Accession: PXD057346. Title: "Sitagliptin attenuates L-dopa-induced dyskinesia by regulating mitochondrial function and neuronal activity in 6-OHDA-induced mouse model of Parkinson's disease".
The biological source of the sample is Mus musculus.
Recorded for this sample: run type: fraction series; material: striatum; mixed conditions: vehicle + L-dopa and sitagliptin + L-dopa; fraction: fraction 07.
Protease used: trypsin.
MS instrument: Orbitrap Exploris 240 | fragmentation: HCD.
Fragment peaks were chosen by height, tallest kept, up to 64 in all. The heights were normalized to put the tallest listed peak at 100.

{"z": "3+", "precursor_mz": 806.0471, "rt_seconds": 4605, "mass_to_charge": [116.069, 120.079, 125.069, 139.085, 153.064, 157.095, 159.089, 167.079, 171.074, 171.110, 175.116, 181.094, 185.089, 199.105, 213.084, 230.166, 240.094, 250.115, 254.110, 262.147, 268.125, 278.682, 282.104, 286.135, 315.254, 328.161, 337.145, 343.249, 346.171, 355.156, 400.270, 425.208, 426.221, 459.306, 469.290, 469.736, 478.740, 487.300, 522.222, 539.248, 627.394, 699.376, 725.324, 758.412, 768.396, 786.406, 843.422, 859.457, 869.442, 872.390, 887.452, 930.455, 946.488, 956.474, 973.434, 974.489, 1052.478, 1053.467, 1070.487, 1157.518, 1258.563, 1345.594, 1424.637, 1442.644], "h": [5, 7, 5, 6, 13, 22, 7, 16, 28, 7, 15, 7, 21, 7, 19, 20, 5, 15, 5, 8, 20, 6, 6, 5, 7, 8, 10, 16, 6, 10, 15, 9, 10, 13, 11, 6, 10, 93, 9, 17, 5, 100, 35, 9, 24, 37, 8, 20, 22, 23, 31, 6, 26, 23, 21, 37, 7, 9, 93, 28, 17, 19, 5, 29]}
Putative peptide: (tmt)-LGSPDSTSPSTSPTFWNYSR
Confidence in the match: very strong
Mods: a TMT 6/10/11-plex tag on the N-terminus
Elemental formula: C104[13C]4H159N26[15N]O36
Calculated monoisotopic mass: 2415.1546 Da
Bond coverage: 18 of 19
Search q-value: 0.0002
From protein: Transmembrane protein 209 (Tmem209, Q8BRG8)
Location: 258-277
Residues the ladder does not order: P4-D5
Peaks accounted for: 120.079 is immonium F, 157.095 is SP-CO internal, 159.089 is immonium W, 167.079 is SP-H2O internal, 171.110 is PT-CO internal, 175.116 is y1, 181.094 is PT-H2O internal, 185.089 is SP internal, 199.105 is PT internal, 213.084 is PD internal, 230.166 is whole tag, 262.147 is y2, 268.125 is TSP-H2O internal, 286.135 is TSP internal, 315.254 is a1, 328.161 is PTF-H2O internal, 343.249 is b1, 346.171 is PTF internal, 400.270 is b2, 425.208 is y3, 459.306 is a3, 469.290 is b3-H2O, 487.300 is b3, 522.222 is y4-NH3, 539.248 is y4, 699.376 is b5, 725.324 is y5, 758.412 is a6, 768.396 is b6-H2O, 786.406 is b6, 859.457 is a7, 869.442 is b7-H2O, 872.390 is y6, 887.452 is b7, 946.488 is a8, 956.474 is b8-H2O, 973.434 is y7, 974.489 is b8, 1052.478 is y8-H2O, 1053.467 is y8-NH3, 1070.487 is y8, 1157.518 is y9, 1258.563 is y10, 1345.594 is y11, 1424.637 is y12-H2O, 1442.644 is y12